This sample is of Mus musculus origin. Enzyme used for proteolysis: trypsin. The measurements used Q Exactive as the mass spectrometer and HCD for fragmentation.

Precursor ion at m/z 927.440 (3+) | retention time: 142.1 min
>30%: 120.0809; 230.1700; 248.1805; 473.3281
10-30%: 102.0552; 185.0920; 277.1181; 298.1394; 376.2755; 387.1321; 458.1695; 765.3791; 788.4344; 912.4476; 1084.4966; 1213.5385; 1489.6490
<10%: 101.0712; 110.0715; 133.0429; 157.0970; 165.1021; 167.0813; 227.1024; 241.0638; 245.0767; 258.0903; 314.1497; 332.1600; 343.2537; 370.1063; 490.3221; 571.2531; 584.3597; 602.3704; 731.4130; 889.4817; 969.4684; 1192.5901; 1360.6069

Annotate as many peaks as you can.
{"y1+": 376.2755, "y2+": 473.3281, "y3+": 602.3704, "y4+": 731.4130, "y5+": 788.4344, "y6+": 889.4817, "y9+": 1192.5901, "b1+": 343.2537, "b2+": 490.3221, "b4+": 765.3791, "b5+": 912.4476, "b6+": 969.4684, "b7+": 1084.4966, "b8+": 1213.5385, "b9+": 1360.6069, "b10+": 1489.6490, "y3-H2O+": 584.3597, "EP internal": 227.1024, "DE internal": 245.0767, "EF internal": 277.1181, "imm(E)": 102.0552, "imm(F)": 120.0809, "imm(C(cam))": 133.0429, "whole tag": 230.1700}

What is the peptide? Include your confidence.
[TMT6plex]-LFC[Carbamidomethyl]DFGDEFEVSDTTGEEPK[TMT6plex]
Conf.: near certain, 99%
Lower-ranked matches: none close